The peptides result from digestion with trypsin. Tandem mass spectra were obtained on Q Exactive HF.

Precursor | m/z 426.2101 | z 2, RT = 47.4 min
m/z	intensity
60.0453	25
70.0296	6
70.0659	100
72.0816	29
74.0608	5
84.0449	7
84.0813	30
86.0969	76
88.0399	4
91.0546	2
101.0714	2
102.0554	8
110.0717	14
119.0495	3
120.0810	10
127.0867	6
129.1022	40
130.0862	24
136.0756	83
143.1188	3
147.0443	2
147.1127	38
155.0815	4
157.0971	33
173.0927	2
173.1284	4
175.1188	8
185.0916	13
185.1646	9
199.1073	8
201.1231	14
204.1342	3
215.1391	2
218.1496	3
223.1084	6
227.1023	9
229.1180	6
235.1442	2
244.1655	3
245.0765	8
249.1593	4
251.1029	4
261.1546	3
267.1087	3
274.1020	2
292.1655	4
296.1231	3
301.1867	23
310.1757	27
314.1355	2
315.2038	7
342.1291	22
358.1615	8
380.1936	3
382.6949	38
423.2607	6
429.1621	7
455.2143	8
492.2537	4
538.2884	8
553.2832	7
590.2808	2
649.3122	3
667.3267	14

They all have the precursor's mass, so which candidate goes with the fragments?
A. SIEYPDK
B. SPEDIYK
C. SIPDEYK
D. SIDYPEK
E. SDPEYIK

SPEDIYK, choice B.

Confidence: almost certain
Fragment assignments:
| m/z | ion |
|---|---|
| 60.0453 | a_1 |
| 70.0659 | imm P |
| 84.0449 | imm E-H2O |
| 84.0813 | imm K-NH3 |
| 86.0969 | imm L/I |
| 88.0399 | imm D |
| 102.0554 | imm E |
| 129.1022 | y_1-H2O |
| 130.0862 | y_1-NH3 |
| 136.0756 | imm Y |
| 147.1127 | y_1 |
| 157.0971 | a_2 |
| 185.0916 | b_2 |
| 199.1073 | int. PE-CO |
| 201.1231 | int. DI-CO |
| 227.1023 | int. PE |
| 229.1180 | int. DI |
| 245.0765 | int. ED |
| 292.1655 | y_2-H2O |
| 296.1231 | b_3-H2O |
| 310.1757 | y_2 |
| 314.1355 | b_3 |
| 342.1291 | int. PED |
| 358.1615 | int. EDI |
| 382.6949 | y_6^2 |
| 423.2607 | y_3 |
| 429.1621 | b_4 |
| 455.2143 | int. PEDI |
| 538.2884 | y_4 |
| 649.3122 | y_5-H2O |
| 667.3267 | y_5 |